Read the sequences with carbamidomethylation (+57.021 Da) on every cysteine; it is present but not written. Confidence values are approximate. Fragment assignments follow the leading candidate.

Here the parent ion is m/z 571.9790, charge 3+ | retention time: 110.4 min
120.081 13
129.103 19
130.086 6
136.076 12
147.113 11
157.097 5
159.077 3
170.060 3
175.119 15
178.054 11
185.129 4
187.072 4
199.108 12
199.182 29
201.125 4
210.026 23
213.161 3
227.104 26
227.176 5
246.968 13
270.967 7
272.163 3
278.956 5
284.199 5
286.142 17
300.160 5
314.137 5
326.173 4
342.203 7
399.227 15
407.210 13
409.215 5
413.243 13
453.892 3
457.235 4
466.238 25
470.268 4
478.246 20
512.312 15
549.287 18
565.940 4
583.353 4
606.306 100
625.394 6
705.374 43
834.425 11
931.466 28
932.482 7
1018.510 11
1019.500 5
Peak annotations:
* 175.119 = y(1) +R
* 407.210 = y(3) +MT
* 478.246 = y(4) +A
* 549.287 = y(5) +A
* 606.306 = y(6) +G
* 705.374 = y(7) +V
* 834.425 = y(8) +E
* 931.466 = y(9) +P
* 466.238 = y(9)++
* 1018.510 = y(10) +S
* 227.176 = b(2) +LL
* 342.203 = b(3) +D
* 413.243 = b(4) +A
* 512.312 = b(5) +V
* 625.394 = b(6) +L
* 457.235 = y(9)-H2O++
* 199.182 = a(2)
* 129.103 = int. VG-CO
* 157.097 = int. VG
* 159.077 = int. AS
* 185.129 = int. LA
* 187.072 = int. DA
* 199.108 = int. PE-CO
* 213.161 = int. VL
* 227.104 = int. PE
* 272.163 = int. LAS
* 284.199 = int. AVL
* 286.142 = int. DAV
* 300.160 = int. LDA
* 314.137 = int. SPE
* 326.173 = int. PEV
* 399.227 = int. LDAV
Candidates, best first: {"LLDAVLASPEVGAAMTR": "99%"}
Theoretical neutral mass: 1712.9131 Da; Matched intensity: 78%; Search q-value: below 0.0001; Order taken from the database: M15-T16

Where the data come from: Peptides were produced with trypsin as the protease. What were the spectra measured on? Q Exactive.